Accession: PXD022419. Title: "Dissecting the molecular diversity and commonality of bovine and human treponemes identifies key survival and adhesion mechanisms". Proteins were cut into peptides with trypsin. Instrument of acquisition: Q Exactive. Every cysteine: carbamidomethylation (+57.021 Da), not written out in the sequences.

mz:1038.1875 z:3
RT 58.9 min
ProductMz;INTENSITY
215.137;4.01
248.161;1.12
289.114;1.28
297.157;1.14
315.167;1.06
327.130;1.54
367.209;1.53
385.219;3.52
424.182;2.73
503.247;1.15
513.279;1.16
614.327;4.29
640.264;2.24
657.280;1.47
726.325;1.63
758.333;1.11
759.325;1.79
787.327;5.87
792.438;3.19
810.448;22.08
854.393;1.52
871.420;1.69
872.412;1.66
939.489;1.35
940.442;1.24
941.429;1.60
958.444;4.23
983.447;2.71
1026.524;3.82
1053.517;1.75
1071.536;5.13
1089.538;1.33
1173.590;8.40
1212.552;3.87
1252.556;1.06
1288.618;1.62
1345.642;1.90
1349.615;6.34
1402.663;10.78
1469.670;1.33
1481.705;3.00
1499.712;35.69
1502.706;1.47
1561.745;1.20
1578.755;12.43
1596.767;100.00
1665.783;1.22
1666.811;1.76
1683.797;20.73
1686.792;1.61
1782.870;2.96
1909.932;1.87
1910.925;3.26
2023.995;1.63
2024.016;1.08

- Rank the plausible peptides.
  - TLSNSEGSISIIGAVSPPGGDFSEPVTQHTK | 0.99

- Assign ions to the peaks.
  1596.767 is y15; 1499.712 is y14; 810.448 is y7; 1683.797 is y16; 1578.755 is y15-H2O; 1402.663 is y13; 1173.590 is y10; 1071.536 is b11-H2O; 614.327 is y5; 958.444 is b10-H2O; 215.137 is b2; 1026.524 is y9; 385.219 is y3; 1910.925 is y19; 792.438 is y7-H2O; 1481.705 is y14-H2O; 1782.870 is y17; 424.182 is int PPGGD; 1345.642 is y12; 871.420 is b9-H2O; 1288.618 is y11; 327.130 is int PGGD; 367.209 is y3-H2O; 939.489 is y8; 1089.538 is b11; 289.114 is int SNS; 1665.783 is y16-H2O; 513.279 is y4; 503.247 is b5; 297.157 is int LSN-H2O; 248.161 is y2; 758.333 is b8-H2O; 2024.016 is y20; 315.167 is int LSN